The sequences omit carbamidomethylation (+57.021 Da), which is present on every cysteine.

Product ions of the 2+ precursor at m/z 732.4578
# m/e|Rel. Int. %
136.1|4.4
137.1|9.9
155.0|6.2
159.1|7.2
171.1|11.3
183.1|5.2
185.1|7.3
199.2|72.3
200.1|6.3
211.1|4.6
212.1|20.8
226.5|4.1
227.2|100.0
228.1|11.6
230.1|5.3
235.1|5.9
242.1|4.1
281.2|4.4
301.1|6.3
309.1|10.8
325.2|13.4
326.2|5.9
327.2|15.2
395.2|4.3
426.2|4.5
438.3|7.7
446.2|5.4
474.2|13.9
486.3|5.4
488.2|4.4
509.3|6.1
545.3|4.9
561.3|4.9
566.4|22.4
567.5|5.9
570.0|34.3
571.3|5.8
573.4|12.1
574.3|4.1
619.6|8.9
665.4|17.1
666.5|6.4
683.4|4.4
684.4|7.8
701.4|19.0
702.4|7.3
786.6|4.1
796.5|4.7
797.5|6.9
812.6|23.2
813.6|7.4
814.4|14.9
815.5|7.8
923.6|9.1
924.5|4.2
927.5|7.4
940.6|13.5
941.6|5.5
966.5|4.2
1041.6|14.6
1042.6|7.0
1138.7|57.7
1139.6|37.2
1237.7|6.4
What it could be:
1. LLVPTQFVGAIIGK[+8.0142] - favoured
2. ILVPTQFVGAIIGK[+8.0142] - outside chance
Mass alone cannot separate the I and L versions.
Peak labels under the best match: y1-H2O at 137.1, y1 at 155.0, a2 at 199.2, y2 at 212.1, b2 at 227.2, y3 at 325.2, b3 at 326.2, a4 at 395.2, y4 at 438.3, y5 at 509.3, y6 at 566.4, y6 iso1 at 567.5, y11^2 at 570.0, y12^2 at 619.6, y7 at 665.4, y7 iso1 at 666.5, y8 at 812.6, y8 iso1 at 813.6, y9-NH3 at 923.6, y9-NH3 iso1 at 924.5, y9 at 940.6, y9 iso1 at 941.6, y10 at 1041.6, y10 iso1 at 1042.6, y11 at 1138.7, y12 at 1237.7

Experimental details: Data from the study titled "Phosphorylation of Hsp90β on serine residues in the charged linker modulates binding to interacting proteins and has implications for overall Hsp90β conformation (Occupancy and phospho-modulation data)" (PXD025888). Organism(s): Homo sapiens. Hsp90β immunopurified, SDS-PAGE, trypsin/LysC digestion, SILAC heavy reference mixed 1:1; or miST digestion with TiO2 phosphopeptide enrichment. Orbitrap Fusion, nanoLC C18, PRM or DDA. The spectra were recorded on Orbitrap Fusion. The fragment scans are low resolution (about ±0.5 m/z).